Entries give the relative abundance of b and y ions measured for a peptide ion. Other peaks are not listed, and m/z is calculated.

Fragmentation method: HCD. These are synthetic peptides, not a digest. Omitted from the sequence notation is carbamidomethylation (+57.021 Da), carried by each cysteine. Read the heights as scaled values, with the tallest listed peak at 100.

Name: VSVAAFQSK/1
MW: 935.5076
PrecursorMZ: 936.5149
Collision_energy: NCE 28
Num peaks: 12
286.176 7 b3
357.213 17 b4
362.203 54 y3
428.250 27 b5
509.272 100 y4
575.319 19 b6
580.309 56 y5
651.346 54 y6
703.377 16 b7
750.414 22 y7
790.409 11 b8
837.446 15 y8

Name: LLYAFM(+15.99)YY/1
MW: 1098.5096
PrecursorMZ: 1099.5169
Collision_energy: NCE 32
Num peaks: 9
182.081 6 y1
227.175 79 b2
345.145 35 y2
390.239 100 b3
461.276 51 b4
492.180 64 y3
608.344 25 b5
639.248 20 y4
755.380 16 b6

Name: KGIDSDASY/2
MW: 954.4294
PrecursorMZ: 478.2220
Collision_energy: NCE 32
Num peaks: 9
182.081 100 y1
186.124 2 b2
269.113 33 y2
299.208 7 b3
414.235 12 b4
501.267 10 b5
616.294 32 b6
687.331 33 b7
774.363 24 b8